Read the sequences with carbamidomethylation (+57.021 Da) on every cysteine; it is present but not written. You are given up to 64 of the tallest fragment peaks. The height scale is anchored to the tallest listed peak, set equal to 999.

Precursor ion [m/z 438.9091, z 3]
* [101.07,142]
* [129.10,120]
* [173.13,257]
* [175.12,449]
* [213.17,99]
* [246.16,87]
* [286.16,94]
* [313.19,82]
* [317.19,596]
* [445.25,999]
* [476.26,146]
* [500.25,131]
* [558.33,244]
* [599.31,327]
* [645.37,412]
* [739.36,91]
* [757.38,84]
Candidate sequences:
1. GGEKQVASIQAAR [99%]
Modifications: none
Monoisotopic mass: 1313.7052 Da
Error: +0.2 ppm
Cleavages seen: 8 of 12
Protein: 50S ribosomal protein L9 (rplI, A0ACD4B6M7)
Neutral mass: 1313.705 Da
Order not shown by the fragments: G1-Q5
Ions assigned:
* 101.07 = Imm-Q
* 175.12 = y1
* 246.16 = y2
* 313.19 = int. IQA
* 317.19 = y3
* 445.25 = y4
* 500.25 = b5
* 558.33 = y5
* 599.31 = b6
* 645.37 = y6
* 757.38 = b8

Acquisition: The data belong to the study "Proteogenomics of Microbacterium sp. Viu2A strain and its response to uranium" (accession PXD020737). Material from Microbacterium sp. was analysed. Recorded for this sample: strain: Viu2A. The proteins had been digested by trypsin. Measurements were performed with Q Exactive HF as the instrument.